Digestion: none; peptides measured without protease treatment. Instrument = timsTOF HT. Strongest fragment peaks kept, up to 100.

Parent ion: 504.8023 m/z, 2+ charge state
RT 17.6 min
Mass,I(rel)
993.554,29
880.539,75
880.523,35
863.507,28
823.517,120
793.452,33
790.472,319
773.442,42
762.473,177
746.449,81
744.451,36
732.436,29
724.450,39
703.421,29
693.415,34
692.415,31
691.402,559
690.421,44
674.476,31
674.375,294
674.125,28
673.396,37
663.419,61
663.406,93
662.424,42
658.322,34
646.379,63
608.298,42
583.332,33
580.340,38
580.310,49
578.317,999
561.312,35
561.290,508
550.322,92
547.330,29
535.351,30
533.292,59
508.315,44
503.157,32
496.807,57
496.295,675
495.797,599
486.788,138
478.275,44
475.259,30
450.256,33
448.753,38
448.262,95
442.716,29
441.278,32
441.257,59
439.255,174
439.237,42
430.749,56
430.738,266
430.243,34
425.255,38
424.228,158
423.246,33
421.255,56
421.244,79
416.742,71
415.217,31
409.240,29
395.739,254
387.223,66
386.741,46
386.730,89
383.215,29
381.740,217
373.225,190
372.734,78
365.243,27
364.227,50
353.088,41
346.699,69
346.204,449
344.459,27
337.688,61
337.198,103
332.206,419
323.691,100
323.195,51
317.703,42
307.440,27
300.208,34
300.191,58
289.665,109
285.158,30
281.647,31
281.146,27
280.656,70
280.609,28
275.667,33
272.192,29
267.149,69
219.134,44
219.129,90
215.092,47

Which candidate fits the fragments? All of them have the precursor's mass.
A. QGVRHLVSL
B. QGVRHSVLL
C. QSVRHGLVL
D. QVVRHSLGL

Best fit: A

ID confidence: 99%
Explained peaks: 219.134 is y2, 724.450 is y6, 823.517 is y7, 880.539 is y8, 285.158 is b3, 441.257 is b4, 578.317 is b5, 289.665 is b5++, 691.402 is b6, 346.204 is b6++, 790.472 is b7, 395.739 is b7++, 439.255 is b8++, 300.191 is y3-H2O, 863.507 is y8-NH3, 267.149 is b3-H2O, 423.246 is b4-H2O, 424.228 is b4-NH3, 561.290 is b5-NH3, 280.656 is b5-H2O++, 281.146 is b5-NH3++, 673.396 is b6-H2O, 674.375 is b6-NH3, 337.198 is b6-H2O++, 337.688 is b6-NH3++, 773.442 is b7-NH3, 386.730 is b7-H2O++, 387.223 is b7-NH3++, 430.738 is b8-NH3++, 550.322 is a5, 663.406 is a6, 762.473 is a7, 495.797 is parent-H2O++, 496.295 is parent-NH3++, 450.256 is int. GVRH